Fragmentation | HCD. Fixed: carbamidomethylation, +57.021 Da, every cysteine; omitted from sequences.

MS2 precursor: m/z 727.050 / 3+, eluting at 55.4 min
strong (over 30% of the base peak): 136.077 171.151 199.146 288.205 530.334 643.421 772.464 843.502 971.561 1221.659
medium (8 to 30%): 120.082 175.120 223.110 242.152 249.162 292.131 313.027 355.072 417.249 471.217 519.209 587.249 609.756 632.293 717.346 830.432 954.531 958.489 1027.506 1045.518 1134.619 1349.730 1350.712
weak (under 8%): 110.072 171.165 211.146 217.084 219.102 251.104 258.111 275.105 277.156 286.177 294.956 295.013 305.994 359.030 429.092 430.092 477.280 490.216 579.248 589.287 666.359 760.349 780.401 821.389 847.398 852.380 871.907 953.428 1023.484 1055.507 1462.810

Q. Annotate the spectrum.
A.
136.077,imm Y
171.151,a2
175.120,y1
199.146,b2
217.084,internal-SE
223.110,internal-SY-28
242.152,internal-QL
251.104,internal-SY
258.111,internal-EQ
286.177,b3
288.205,y2
292.131,internal-YQ
417.249,y3
477.280,y8-18^2
530.334,y4
589.287,b6
643.421,y5
666.359,y11-18^2
717.346,b7
772.464,y6
830.432,b8
843.502,y7
954.531,y8-17
958.489,b9
971.561,y8
1027.506,b10-18
1045.518,b10
1134.619,y9
1221.659,y10
1349.730,y11
1462.810,y12

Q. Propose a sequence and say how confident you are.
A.
1. VVSSSEQLQSYQAEIIELR, 99%